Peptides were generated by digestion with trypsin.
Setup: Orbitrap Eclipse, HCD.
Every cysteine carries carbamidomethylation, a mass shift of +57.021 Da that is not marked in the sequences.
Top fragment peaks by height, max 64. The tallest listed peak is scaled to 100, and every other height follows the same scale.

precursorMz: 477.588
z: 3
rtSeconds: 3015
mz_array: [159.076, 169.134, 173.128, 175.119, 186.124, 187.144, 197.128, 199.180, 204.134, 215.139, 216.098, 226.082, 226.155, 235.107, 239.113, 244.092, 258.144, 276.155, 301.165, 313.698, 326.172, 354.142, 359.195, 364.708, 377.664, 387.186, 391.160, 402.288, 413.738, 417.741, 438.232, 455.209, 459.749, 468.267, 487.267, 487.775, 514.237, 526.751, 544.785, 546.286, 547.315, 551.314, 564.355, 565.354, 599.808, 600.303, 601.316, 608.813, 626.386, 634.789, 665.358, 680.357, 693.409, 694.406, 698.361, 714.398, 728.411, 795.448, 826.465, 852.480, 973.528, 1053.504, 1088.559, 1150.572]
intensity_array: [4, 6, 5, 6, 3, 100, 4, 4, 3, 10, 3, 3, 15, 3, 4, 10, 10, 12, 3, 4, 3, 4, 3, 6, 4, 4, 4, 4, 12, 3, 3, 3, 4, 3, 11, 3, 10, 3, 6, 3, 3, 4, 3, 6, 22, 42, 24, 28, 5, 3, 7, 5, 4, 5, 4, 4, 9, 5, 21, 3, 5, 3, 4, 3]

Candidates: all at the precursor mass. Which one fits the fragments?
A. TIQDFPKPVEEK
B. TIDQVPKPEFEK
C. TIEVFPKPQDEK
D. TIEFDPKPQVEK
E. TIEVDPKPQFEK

Option A, TIQDFPKPVEEK. Matches (b and y ions) = 12 for A, 6 for B, 4 for C, 4 for D and 4 for E.

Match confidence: 0.99
What each peak is:
a2	187.144
b2-H2O	197.128
b2	215.139
QD-CO internal	216.098
PK internal	226.155
QD internal	244.092
y2-H2O	258.144
y2	276.155
y5²⁺	301.165
b3-NH3	326.172
y3-H2O	387.186
QDF internal	391.160
y7²⁺	413.738
y8²⁺	487.267
y9²⁺	544.785
PKPVE internal	551.314
y10-H2O²⁺	599.808
y10-NH3²⁺	600.303
y5	601.316
y10²⁺	608.813
y11²⁺	665.358
PKPVEE internal	680.357
y7	826.465
y8	973.528
y9	1088.559